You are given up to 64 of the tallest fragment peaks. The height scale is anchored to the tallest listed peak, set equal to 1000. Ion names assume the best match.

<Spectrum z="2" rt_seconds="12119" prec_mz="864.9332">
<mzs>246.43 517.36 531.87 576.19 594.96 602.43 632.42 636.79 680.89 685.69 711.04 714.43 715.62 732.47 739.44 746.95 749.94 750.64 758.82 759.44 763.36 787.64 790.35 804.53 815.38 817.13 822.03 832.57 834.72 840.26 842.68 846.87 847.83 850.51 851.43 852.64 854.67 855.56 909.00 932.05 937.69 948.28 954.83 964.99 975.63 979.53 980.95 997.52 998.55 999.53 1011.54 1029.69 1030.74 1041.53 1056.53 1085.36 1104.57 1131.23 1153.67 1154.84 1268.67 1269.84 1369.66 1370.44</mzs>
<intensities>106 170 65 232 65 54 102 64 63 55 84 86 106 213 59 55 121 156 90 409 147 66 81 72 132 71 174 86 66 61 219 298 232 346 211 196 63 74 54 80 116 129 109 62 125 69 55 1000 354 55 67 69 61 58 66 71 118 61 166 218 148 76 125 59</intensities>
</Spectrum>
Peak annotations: y(5) at 517.36 | y(6) at 632.42 | b(7)-H2O at 714.43 | b(7) at 732.47 | y(14)-H2O^2 at 749.94 | y(14)^2 at 758.82 | y(7) at 763.36 | y(8) at 850.51 | y(8)+i at 851.43 | y(9)-H2O at 979.53 | y(9) at 997.52 | y(9)+i at 998.55 | y(11) at 1153.67 | y(12) at 1268.67 | y(12)+i at 1269.84 | y(13) at 1369.66
Matches:
#1 LVFTDGVFSMDGTIAR, 99%
Modifications: none
Formula: C77H121N19O24S
Calculated mass: 1727.8553 Da
Matched intensity: 40%
Bonds covered: 9 of 15
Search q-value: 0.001
Neutral mass: 1727.852 Da
Residues the ladder does not order: L1-V2, G6-V7, G12-R16

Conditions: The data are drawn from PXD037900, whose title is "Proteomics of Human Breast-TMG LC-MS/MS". The study characterises the proteome of decellularized normal human breast tissue extracellular matrix and the tissue matrix gel hydrogel derived from it, to check that the hydrogel preserves native matrix proteins, especially collagens. Breast tissue from two mastectomy patients was decellularized, freeze-dried and analysed by LC-MS/MS. These runs cover the decellularized matrix samples. Recorded for this sample: organism: Homo sapiens; material: decellularized breast tissue extracellular matrix; method: nanoLC-MS/MS, LTQ-Orbitrap Elite. The protease here was trypsin. For these spectra the fragmentation method was CID. Fragment tolerance: 0.5 m/z.